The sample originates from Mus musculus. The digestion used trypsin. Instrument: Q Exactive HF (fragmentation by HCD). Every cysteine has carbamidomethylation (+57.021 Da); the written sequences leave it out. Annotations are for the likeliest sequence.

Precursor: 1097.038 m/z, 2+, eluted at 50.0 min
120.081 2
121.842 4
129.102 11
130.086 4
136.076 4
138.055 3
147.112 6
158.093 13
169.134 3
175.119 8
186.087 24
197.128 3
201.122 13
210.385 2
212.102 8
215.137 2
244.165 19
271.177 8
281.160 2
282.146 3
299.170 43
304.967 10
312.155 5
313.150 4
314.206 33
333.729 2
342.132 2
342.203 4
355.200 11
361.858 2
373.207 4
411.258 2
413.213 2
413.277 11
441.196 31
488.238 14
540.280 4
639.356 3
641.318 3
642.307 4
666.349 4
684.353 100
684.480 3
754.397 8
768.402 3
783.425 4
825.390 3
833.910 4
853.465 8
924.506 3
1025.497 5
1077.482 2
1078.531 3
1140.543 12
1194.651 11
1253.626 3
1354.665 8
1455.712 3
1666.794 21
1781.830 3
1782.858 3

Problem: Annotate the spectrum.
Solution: b3 299.170, b2 186.087, y14 1666.794, a2 158.093, y9 1140.543, y1-H2O 129.102, a3 271.177, y11 1354.665, y1 147.112, y8 1025.497, y4 540.280, internal-LLD 342.203, y14(2+) 833.910, internal-PNTTLD 642.307, internal-PNT 313.150, y1-NH3 130.086, y10 1253.626, y12 1455.712, y14-NH3(2+) 825.390, y6 768.402, b16 1781.830, y5 639.356, b3-NH3 282.146, b3-H2O 281.160

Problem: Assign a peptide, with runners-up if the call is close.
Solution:
- NALLDPNTTLDQEEVQQHK - 99%

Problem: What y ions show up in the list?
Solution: y1, y4, y5, y6, y8, y9, y10, y11, y12 and y14.

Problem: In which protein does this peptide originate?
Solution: Forkhead box protein J3 (Foxj3, Q8BUR3), residues 57 to 75.